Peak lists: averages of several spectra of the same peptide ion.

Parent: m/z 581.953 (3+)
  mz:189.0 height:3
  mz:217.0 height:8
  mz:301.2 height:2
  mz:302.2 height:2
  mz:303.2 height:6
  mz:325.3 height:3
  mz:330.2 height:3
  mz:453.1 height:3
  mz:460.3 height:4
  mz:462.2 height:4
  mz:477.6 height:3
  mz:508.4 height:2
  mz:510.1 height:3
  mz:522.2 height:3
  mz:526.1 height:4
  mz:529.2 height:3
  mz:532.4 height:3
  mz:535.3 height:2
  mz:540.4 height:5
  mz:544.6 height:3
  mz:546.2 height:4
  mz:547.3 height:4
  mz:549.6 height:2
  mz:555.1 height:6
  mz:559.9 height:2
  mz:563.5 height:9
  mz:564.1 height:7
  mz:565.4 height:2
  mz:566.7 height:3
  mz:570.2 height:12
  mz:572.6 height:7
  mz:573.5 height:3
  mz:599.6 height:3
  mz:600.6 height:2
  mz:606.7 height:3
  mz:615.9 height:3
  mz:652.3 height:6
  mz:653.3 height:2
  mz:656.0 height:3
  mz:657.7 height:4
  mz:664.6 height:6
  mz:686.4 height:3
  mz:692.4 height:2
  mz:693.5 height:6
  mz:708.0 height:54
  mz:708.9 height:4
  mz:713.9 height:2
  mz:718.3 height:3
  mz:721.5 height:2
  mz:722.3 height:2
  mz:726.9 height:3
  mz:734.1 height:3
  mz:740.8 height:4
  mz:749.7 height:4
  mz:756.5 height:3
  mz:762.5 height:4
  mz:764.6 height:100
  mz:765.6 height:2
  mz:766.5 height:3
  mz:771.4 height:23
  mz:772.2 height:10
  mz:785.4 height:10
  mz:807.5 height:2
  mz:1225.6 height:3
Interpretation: SEISEIYDFLEDKR
Chance of being right: 0.99
Formula: C77H118N18O28
Calculated mass: 1742.8363 Da
Bonds covered: 6 of 13
Stretches of unproven order: S1-E2, S4-E5, I6-D8, F9-D12
Labelled peaks:
a2: 189.0
b2: 217.0
y2: 303.2
b3: 330.2
b5: 546.2
y11(2+): 708.0
y12(2+): 764.6
b13(2+): 785.4
y6: 807.5

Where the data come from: Biological source: Schizosaccharomyces pombe. The method of fragmentation was CID. Fragment m/z values are accurate only to about 0.5.